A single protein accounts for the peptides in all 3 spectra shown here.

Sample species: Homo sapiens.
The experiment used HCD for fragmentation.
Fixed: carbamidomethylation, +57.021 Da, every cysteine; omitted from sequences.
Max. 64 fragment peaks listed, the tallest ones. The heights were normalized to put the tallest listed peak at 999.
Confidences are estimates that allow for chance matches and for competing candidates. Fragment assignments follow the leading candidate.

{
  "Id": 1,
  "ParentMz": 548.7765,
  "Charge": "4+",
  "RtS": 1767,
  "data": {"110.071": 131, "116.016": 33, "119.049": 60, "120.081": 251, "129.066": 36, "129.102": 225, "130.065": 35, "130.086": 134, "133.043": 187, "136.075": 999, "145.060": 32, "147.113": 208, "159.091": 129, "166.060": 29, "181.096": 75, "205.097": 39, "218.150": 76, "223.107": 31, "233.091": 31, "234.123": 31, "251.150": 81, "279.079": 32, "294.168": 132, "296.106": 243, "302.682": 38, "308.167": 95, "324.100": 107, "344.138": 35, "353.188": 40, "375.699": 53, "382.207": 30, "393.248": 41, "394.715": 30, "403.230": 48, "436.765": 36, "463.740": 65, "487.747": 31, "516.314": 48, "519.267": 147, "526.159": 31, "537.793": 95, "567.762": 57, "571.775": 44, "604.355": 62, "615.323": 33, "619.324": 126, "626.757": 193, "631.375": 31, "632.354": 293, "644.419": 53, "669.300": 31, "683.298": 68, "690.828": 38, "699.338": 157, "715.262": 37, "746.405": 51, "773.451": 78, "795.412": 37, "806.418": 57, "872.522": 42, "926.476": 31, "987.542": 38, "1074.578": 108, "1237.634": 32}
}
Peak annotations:
- 147.113: y1
- 218.150: y2
- 403.230: y4
- 516.314: y5
- 773.451: y7
- 872.522: y8
- 436.765: y8++
- 987.542: y9
- 1074.578: y10
- 537.793: y10++
- 1237.634: y11
- 619.324: y11++
- 699.338: y12++
- 251.150: b2
- 519.267: b5
- 632.354: b6
- 795.412: b7
- 129.102: y1-H2O
- 130.086: y1-NH3
- 690.828: y12-NH3++
- 615.323: b6-NH3
- 604.355: a6
- 296.106: YC-CO internal
- 324.100: YC internal
- 382.207: GPNL internal
- 526.159: CYSD internal
- 110.071: immonium H
- 133.043: immonium C(cam)
- 136.075: immonium Y
Peptide: IHGPNLYCYSDVEKLNAAK (99%)

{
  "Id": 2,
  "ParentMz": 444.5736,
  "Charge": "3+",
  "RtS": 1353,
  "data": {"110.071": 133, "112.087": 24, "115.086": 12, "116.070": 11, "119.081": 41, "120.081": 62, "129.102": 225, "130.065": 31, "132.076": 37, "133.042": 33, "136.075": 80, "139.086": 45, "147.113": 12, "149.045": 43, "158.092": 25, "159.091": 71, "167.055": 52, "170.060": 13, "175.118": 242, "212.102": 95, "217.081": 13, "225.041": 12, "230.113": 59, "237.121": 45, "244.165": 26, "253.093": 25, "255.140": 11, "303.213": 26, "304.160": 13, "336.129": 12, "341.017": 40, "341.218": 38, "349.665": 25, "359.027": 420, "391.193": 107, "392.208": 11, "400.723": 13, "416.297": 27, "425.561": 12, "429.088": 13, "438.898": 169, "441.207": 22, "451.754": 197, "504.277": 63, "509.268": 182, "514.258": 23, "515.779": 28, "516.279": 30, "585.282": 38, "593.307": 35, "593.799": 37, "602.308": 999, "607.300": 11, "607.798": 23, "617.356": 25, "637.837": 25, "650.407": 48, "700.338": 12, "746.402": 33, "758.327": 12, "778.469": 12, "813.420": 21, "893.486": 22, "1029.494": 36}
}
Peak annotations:
- 175.118: y1
- 304.160: y2
- 391.193: y3
- 504.277: y4
- 617.356: y5
- 746.402: y6
- 451.754: y7++
- 509.268: y8++
- 602.308: y9++
- 158.092: b2++
- 593.307: y9-H2O++
- 593.799: y9-NH3++
- 349.665: b5-NH3++
- 438.898: p-NH3+++
- 217.081: SE internal
- 514.258: DREL internal
- 112.087: immonium R-NH3
- 159.091: immonium W
Peptide: KWDRELISER (99%)

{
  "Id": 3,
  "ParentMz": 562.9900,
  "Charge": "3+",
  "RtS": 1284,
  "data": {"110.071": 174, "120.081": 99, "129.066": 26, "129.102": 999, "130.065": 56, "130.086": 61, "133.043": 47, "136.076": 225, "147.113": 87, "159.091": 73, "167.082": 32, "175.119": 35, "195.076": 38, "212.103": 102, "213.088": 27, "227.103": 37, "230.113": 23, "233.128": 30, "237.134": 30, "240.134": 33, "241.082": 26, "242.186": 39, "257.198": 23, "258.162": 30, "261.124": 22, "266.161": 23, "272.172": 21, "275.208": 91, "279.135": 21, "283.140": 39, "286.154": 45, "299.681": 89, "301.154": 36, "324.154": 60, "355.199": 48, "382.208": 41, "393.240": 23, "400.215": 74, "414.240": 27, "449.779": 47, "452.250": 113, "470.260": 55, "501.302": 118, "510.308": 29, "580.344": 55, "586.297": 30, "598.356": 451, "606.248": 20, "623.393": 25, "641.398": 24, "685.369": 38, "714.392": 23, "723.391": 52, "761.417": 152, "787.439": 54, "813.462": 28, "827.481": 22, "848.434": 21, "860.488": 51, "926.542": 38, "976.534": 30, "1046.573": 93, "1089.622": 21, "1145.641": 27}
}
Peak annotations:
- 147.113: y1
- 275.208: y2
- 501.302: y4
- 598.356: y5
- 299.681: y5++
- 761.417: y6
- 860.488: y7
- 1046.573: y8
- 1145.641: y9
- 723.391: y12++
- 787.439: y13++
- 242.186: b2
- 414.240: b4
- 641.398: b6
- 827.481: b7
- 926.542: b8
- 1089.622: b9
- 129.102: y1-H2O
- 130.086: y1-NH3
- 257.198: y2-H2O
- 580.344: y5-H2O
- 714.392: y12-H2O++
- 623.393: b6-H2O
- 227.103: PE internal
- 233.128: YP-CO internal
- 258.162: VW-CO internal
- 261.124: YP internal
- 286.154: VW internal
- 324.154: PPE internal
- 355.199: PEK internal
- 452.250: PPEK internal
- 136.076: immonium Y
- 159.091: immonium W
Peptide: IKGDKVWVYPPEKK (99%)

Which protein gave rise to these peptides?
Hemopexin (HPX, P02790).

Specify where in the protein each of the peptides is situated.
KWDRELISER (80-89), IKGDKVWVYPPEKK (111-124), IHGPNLYCYSDVEKLNAAK (428-446).

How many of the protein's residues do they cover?
43 of 462 residues; coverage 9%.